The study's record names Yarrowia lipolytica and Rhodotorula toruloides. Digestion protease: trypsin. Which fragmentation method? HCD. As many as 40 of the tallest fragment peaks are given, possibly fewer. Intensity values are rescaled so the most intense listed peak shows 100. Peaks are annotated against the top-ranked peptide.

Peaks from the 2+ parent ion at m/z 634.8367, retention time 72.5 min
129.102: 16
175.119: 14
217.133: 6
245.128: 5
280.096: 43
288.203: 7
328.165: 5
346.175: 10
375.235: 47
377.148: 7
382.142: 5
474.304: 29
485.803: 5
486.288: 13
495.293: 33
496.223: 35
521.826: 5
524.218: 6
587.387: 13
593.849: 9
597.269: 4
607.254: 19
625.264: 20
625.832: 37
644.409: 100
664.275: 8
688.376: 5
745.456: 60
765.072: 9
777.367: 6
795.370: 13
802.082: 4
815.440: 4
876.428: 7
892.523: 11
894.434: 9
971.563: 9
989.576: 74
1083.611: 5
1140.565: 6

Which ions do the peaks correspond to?
175.119	y1 +R
288.203	y2 +I
375.235	y3 +S
474.304	y4 +V
587.387	y5 +L
644.409	y6 +G
745.456	y7 +T
892.523	y8 +F
989.576	y9 +P
495.293	y9++
1140.565	y10 +C[Trioxidation]
280.096	b2 +KC[Trioxidation]
377.148	b3 +P
524.218	b4 +F
625.264	b5 +T
795.370	b7 +GL
894.434	b8 +V
971.563	y9-H2O
486.288	y9-H2O++
607.254	b5-H2O
664.275	b6-H2O
777.367	b7-H2O
876.428	b8-H2O
496.223	a4
597.269	a5
625.832	parent-H2O++
217.133	int(PF-CO)
245.128	int(PF)
328.165	int(PFT-H2O)
346.175	int(PFT)

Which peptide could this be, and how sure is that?
KC[Trioxidation]PFTGLVSIR
Posterior probability: 90%